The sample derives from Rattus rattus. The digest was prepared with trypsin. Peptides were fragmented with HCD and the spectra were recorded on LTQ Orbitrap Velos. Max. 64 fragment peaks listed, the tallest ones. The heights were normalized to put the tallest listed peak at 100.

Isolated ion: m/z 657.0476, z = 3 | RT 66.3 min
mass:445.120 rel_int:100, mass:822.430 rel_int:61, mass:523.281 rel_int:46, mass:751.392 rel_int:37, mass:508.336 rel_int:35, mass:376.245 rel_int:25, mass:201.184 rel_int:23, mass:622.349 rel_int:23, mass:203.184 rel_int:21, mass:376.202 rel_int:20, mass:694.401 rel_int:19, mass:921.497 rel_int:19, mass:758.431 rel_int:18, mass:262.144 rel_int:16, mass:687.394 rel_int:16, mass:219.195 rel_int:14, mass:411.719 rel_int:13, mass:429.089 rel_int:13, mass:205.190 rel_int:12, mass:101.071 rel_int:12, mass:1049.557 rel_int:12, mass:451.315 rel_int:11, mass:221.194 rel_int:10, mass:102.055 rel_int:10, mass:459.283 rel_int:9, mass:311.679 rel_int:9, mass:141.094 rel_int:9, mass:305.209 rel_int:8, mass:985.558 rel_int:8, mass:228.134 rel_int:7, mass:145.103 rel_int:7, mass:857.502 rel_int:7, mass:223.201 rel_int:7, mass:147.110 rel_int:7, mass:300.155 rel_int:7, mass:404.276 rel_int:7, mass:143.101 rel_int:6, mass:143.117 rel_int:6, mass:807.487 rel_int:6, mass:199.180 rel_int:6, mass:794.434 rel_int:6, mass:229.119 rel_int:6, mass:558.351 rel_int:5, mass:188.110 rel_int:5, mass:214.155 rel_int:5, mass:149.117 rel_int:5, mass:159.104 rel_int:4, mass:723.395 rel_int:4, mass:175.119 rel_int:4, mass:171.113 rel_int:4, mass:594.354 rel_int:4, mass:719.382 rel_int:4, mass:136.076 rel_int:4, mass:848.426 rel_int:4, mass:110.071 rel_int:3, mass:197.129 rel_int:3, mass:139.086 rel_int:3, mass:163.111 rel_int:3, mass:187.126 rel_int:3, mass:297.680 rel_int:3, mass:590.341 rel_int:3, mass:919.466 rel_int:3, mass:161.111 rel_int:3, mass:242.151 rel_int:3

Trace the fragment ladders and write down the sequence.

Taking the precursor at m/z 657.0476 with its charge of 3+, we get a neutral mass of 1968.121 Da.

Reading from the C-terminal end, the y series starts at water plus a proton (19.018):
y1 451.315: +432.297 = K(+304.21)
y2 508.336: +57.021 = G
y ion 694.401: +186.065 = possibly W, or A + D, or E + G
y ion 807.487: +113.086 = L/I
Last y ion to MH+: 1161.64 = unidentified residues

The b series is read from the N-terminus and starts from a proton (1.007):
b1 376.245: +375.238 = A with the terminal +304.21
b2 523.281: +147.036 = M(+15.99)
b3 622.349: +99.068 = V
b4 751.392: +129.043 = E
b5 822.430: +71.038 = A
b6 921.497: +99.067 = V
b7 1049.557: +128.060 = Q

Across the two ladders, b 1049.557 to the complement of y 807.487: 113.09 = L/I

Sequence with mass gaps: [iTRAQ8plex]-AM[Oxidation]VEAVQLL[gap 186.065]GK[iTRAQ8plex]. L is written for L/I.

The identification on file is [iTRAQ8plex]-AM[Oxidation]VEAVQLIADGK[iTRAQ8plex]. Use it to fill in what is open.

186.065: AD, 186.064 by calculation
The whole peptide comes to 1968.118 Da, against 1968.121 measured.

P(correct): 99%
Assignments:
101.071 → immonium Q
102.055 → immonium E
300.155 → int(VEA)
305.209 → cleaved tag
376.245 → b1
451.315 → y1
459.283 → b2-CH4SO
508.336 → y2
523.281 → b2
558.351 → b3-CH4SO
594.354 → a3
622.349 → b3
687.394 → b4-CH4SO
694.401 → y4
723.395 → a4
751.392 → b4
758.431 → b5-CH4SO
794.434 → a5
807.487 → y5
822.430 → b5
857.502 → b6-CH4SO
921.497 → b6
985.558 → b7-CH4SO
1049.557 → b7